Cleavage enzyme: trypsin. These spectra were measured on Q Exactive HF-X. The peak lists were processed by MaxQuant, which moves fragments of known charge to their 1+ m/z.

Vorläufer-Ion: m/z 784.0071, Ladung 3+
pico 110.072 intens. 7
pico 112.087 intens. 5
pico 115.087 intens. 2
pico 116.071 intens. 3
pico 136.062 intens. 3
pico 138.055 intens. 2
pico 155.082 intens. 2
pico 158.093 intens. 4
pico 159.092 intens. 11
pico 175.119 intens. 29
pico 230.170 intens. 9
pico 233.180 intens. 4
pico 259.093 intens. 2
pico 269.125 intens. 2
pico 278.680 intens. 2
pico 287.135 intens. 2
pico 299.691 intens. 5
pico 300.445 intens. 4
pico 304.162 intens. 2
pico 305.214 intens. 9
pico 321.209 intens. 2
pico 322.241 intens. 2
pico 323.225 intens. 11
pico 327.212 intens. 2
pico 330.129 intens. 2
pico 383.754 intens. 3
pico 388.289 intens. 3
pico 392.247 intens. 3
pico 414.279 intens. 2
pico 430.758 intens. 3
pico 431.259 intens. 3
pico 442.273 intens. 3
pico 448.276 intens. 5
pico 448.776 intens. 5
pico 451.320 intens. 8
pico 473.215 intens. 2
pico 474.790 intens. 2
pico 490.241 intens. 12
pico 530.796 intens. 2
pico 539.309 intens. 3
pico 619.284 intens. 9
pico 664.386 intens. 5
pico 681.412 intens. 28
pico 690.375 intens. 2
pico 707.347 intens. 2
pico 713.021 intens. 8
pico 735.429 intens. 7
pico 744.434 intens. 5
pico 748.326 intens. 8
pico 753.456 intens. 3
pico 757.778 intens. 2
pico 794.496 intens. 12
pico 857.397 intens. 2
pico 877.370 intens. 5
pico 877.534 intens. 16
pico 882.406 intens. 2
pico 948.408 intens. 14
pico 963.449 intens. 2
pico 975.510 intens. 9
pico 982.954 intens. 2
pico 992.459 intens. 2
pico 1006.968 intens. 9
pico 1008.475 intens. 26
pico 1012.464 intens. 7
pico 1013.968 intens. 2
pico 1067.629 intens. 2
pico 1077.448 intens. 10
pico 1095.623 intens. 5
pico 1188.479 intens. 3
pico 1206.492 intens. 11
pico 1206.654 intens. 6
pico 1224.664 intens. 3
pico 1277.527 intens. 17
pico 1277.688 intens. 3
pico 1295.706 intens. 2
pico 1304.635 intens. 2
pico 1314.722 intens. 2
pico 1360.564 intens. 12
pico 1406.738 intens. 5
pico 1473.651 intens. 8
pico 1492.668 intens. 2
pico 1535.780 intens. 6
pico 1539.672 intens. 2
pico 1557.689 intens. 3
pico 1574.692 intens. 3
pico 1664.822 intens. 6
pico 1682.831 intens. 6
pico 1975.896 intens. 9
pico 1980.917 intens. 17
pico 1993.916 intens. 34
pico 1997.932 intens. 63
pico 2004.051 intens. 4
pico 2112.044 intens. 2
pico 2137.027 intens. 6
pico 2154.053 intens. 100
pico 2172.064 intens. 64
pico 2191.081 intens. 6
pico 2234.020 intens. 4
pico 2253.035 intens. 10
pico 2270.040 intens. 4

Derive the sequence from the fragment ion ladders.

For the precursor at m/z 784.0071 in charge state 3+, the neutral mass is 2348.999 Da.

Reading the y ions from the C-terminus, with water plus a proton (19.018) as the start:
y1 175.119: +156.101 = R
y2 304.162: +129.043 = E
y3 490.241: +186.079 = W
y4 619.284: +129.043 = E
y5 748.326: +129.042 = E
y6 877.370: +129.044 = E
y7 948.408: +71.038 = A
y8 1077.448: +129.040 = E
y9 1206.492: +129.044 = E
y10 1277.527: +71.035 = A
From the last y ion to the intact peptide (MH+): 1072.48 = a gap that this step does not resolve

The b ladder begins at 1.007 (a proton) and is read from the N-terminus:
b1 442.273: +441.266 = H with the terminal +304.21
b? 1473.651: +1031.378 = a gap that this step does not resolve

The complement of y 1277.527 lies 631.21 from b 442.273: a gap that this step does not resolve

From these steps alone: [+304.2071]-H[631.21]AEEAEEEWER.

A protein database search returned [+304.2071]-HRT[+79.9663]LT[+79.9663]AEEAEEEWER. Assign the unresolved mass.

631.21 = RT[+79.9663]LT[+79.9663] (calculated 631.213)
The peptide's calculated mass is 2349.000 Da.

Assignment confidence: 99%
Explained peaks:
| m/z | ion |
|---|---|
| 110.07 | Imm-H |
| 112.09 | Imm-R-NH3 |
| 158.09 | y1-NH3 |
| 159.09 | Imm-W |
| 175.12 | y1 |
| 287.14 | y2-NH3 |
| 299.69 | b2^2 |
| 304.16 | y2 |
| 305.21 | tag ion |
| 330.13 | int(AEE) |
| 414.28 | a1 |
| 442.27 | b1 |
| 473.22 | y3-NH3 |
| 490.24 | y3 |
| 619.28 | y4 |
| 681.41 | b3-H3PO4 |
| 748.33 | y5 |
| 794.50 | b4-H3PO4 |
| 877.37 | y6 |
| 948.41 | y7 |
| 975.51 | b5-H3PO4 |
| 1077.45 | y8 |
| 1188.48 | y9-H2O |
| 1206.49 | y9 |
| 1277.53 | y10 |
| 1304.64 | b8-H3PO4 |
| 1360.56 | y11-H3PO4 |
| 1473.65 | b9 |